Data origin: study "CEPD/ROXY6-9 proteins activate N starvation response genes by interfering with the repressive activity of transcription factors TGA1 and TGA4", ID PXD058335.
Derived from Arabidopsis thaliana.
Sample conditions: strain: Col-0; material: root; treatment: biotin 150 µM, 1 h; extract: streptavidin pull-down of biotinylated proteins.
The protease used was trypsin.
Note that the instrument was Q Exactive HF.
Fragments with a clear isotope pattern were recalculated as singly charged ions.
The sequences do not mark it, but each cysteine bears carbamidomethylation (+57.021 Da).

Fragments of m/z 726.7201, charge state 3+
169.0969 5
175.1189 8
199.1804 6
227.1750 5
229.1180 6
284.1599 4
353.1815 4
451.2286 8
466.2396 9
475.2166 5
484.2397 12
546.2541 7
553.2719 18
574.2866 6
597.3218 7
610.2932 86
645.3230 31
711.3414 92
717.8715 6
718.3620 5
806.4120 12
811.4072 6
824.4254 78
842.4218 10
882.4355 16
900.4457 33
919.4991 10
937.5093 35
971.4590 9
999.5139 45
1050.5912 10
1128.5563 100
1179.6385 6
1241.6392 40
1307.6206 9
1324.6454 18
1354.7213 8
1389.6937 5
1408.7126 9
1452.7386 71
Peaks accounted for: 169.10 = b2; 175.12 = y1; 199.18 = internal IL-CO; 227.18 = internal IL; 229.12 = internal VE; 284.16 = internal VPS; 466.24 = y3; 475.22 = internal PVYD; 484.24 = internal PSAVE; 546.25 = b5; 553.27 = y4; 574.29 = internal PVYDV; 597.32 = internal PSAVEI; 610.29 = y5; 645.32 = b6; 711.34 = y6; 806.41 = y7-H2O; 824.43 = y7; 882.44 = b9-H2O; 900.45 = b9; 919.50 = y8-H2O; 937.51 = y8; 999.51 = b10; 1050.59 = y9; 1128.56 = b11; 1179.64 = y10; 1241.64 = b12; 1354.72 = b13
Proposed peptides:
  APVYDVPSAVEILLTGSYQR - 99%
Modifications: none; Elemental formula: C99H156N24O31; Calculated monoisotopic mass: 2177.1368 Da; Share of listed intensity explained: 81%; Neutral mass: 2177.138 Da